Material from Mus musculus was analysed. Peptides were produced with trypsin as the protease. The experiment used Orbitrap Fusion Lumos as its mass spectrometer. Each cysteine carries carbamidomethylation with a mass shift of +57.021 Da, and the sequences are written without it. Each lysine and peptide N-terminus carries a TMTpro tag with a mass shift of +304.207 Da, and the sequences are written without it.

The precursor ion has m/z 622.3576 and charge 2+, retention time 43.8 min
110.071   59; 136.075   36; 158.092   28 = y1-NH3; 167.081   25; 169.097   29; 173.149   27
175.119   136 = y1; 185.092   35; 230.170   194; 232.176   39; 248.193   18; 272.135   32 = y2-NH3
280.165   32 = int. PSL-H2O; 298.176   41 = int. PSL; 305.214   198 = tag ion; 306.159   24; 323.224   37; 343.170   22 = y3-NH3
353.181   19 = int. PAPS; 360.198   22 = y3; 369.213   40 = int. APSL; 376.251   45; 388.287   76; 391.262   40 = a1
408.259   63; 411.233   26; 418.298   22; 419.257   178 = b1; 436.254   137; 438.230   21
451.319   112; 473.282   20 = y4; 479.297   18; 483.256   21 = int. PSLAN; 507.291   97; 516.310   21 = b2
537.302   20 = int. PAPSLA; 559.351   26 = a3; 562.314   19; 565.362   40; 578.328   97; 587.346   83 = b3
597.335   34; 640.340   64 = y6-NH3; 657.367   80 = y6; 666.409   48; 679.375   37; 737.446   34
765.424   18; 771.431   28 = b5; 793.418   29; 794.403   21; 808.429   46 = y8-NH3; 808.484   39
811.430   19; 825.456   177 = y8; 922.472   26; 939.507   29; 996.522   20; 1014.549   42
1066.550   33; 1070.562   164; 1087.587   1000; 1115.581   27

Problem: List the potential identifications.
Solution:
1. NPAPSLANR - very high, 99%

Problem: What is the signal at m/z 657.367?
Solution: The ion y6 accounts for m/z 657.367: the last 6 residues (PSLANR), charge 1+.

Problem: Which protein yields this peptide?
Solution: Chromodomain Y-like protein (Cdyl, Q9WTK2), residues 171 to 179.